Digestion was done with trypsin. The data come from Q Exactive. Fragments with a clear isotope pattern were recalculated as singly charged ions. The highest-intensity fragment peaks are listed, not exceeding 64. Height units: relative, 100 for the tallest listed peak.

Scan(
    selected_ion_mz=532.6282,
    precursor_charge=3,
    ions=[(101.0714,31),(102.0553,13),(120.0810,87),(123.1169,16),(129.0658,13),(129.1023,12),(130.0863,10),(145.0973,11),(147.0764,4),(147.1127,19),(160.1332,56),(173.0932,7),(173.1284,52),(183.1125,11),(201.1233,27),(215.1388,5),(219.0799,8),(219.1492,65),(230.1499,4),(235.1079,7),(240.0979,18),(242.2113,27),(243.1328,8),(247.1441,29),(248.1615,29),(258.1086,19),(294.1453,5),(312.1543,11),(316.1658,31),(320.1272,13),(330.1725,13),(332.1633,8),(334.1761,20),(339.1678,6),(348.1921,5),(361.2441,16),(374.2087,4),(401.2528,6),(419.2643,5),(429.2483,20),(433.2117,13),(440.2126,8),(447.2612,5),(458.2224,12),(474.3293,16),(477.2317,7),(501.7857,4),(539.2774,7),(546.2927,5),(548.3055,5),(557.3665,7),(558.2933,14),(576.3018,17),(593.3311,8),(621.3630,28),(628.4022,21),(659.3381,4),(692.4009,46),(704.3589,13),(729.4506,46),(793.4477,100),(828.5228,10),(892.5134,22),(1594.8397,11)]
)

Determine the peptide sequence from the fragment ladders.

With m/z 532.6282 and charge 3+, the precursor has a neutral mass of 1594.863 Da.

For the y series, read from the C-terminus and start from water plus a proton (19.018):
y1 147.1127: +128.0949 = K
y2 248.1615: +101.0488 = T
y3 361.2441: +113.0826 = L/I
y4 474.3293: +113.0852 = L/I
y5 621.3630: +147.0337 = M(+15.99)
y6 692.4009: +71.0379 = A
y7 793.4477: +101.0468 = T
y8 892.5134: +99.0657 = V
From the end of the y ladder to the whole peptide (MH+): 703.36 = residues left unassigned

b series | from N-terminus | start H+ (1.007):
b2 247.1441: +246.1368 = a gap that could be F + V
b3 334.1761: +87.0320 = S
b4 447.2612: +113.0851 = L/I
b5 576.3018: +129.0406 = E
b6 704.3589: +128.0571 = Q

Partial sequence: <gap 246.1368>SLEQVTAM[+15.9949]LLTK. Read L as L or I.

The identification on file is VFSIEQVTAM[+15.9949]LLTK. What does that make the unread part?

The gap of 246.1368 is VF, calculated 246.137.
Whole peptide: calculated 1594.864 Da, measured 1594.863.

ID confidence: very high, 99%
Annotation:
101.0714 → imm Q
102.0553 → imm E
120.0810 → imm F
129.1023 → y1-H2O
130.0863 → y1-NH3
145.0973 → internal TA-CO
147.1127 → y1
173.0932 → internal TA
173.1284 → internal SI-CO
183.1125 → internal SI-H2O
201.1233 → internal SI
215.1388 → internal LT
219.0799 → internal AM[+15.9949]
219.1492 → a2
230.1499 → y2-H2O
235.1079 → internal FS
240.0979 → internal EQ-H2O
243.1328 → internal IE
247.1441 → b2
248.1615 → y2
258.1086 → internal EQ
316.1658 → b3-H2O
320.1272 → internal TAM[+15.9949]
332.1633 → internal AM[+15.9949]L
334.1761 → b3
348.1921 → internal FSI
361.2441 → y3
374.2087 → internal M[+15.9949]LL
419.2643 → a4
429.2483 → b4-H2O
433.2117 → internal TAM[+15.9949]L
447.2612 → b4
458.2224 → internal SIEQ
474.3293 → y4
477.2317 → internal FSIE
501.7857 → y9-H2O(2+)
548.3055 → a5
557.3665 → y5-CH4SO
558.2933 → b5-H2O
576.3018 → b5
621.3630 → y5
628.4022 → y6-CH4SO
692.4009 → y6
704.3589 → b6
729.4506 → y7-CH4SO
793.4477 → y7
828.5228 → y8-CH4SO
892.5134 → y8